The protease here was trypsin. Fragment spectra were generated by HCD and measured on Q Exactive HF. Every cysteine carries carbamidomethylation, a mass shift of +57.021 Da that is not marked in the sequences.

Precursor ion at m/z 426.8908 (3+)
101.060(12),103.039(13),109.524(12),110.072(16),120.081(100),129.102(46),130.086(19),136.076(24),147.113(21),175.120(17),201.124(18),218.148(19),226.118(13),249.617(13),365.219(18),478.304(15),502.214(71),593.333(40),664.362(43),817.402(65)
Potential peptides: {"DKEEIADLFAK": "almost certain"}
PTMs: none; Formula: C57H91N13O20; Calculated monoisotopic mass: 1277.6503 Da; Precursor error: +0.2 ppm; Backbone bonds with an ion: 7 of 10; Precursor neutral mass: 1277.651 Da; Order taken from the database: D1-E4
Matched peaks:
101.060(12) (unknown),103.039(13) (unknown),109.524(12) (unknown),110.072(16) (unknown),120.081(100) (imm F),129.102(46) (y1-H2O),130.086(19) (y1-NH3),136.076(24) (unknown),147.113(21) (y1),175.120(17) (unknown),201.124(18) (y2-NH3),218.148(19) (y2),226.118(13) (b2-H2O),249.617(13) (unknown),365.219(18) (y3),478.304(15) (y4),502.214(71) (b4),593.333(40) (y5),664.362(43) (y6),817.402(65) (unknown)